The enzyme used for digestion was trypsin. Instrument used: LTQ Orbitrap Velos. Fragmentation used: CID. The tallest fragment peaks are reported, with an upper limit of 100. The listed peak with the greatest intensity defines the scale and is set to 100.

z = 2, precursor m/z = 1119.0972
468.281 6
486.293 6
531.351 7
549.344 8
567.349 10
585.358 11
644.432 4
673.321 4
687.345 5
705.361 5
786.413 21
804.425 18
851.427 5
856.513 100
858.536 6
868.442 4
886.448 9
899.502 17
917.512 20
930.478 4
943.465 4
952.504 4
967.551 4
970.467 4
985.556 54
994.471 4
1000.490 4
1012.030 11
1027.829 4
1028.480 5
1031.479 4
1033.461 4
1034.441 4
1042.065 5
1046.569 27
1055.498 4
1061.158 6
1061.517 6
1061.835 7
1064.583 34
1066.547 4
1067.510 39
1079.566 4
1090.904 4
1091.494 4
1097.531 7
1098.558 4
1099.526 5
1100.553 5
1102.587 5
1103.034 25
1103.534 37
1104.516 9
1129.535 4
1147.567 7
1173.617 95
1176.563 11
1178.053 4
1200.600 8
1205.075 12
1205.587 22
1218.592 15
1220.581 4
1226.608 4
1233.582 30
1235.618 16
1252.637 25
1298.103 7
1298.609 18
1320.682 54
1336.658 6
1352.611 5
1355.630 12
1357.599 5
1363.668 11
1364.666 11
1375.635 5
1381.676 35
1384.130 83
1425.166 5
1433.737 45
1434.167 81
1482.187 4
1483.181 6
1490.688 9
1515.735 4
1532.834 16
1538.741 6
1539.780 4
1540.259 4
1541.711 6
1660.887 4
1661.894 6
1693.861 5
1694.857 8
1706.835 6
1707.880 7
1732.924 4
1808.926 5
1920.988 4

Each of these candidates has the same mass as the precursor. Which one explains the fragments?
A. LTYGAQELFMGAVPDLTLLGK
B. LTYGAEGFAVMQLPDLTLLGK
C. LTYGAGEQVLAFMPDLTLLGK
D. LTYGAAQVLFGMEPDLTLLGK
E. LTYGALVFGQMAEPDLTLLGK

The answer is D.

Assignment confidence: 99%
Peak annotations: y5 = 531.351, y6 +L = 644.432, y8 +PD = 856.513, y9 +E = 985.556, y11 +GM = 1173.617, y12 +F = 1320.682, y14 +VL = 1532.834, y15 +Q = 1660.887, y19^2 = 1012.030, b7 = 705.361, b8 +V = 804.425, b9 +L = 917.512, b10 +F = 1064.583, b12 +GM = 1252.637, b13 +E = 1381.676, b16 +PDL = 1706.835, b18 +TL = 1920.988, y9-H2O = 967.551, b7-H2O = 687.345, b8-H2O = 786.413, b9-H2O = 899.502, b10-H2O = 1046.569, b12-NH3 = 1235.618, b13-H2O = 1363.668, b13-NH3 = 1364.666, y15 M+1 = 1661.894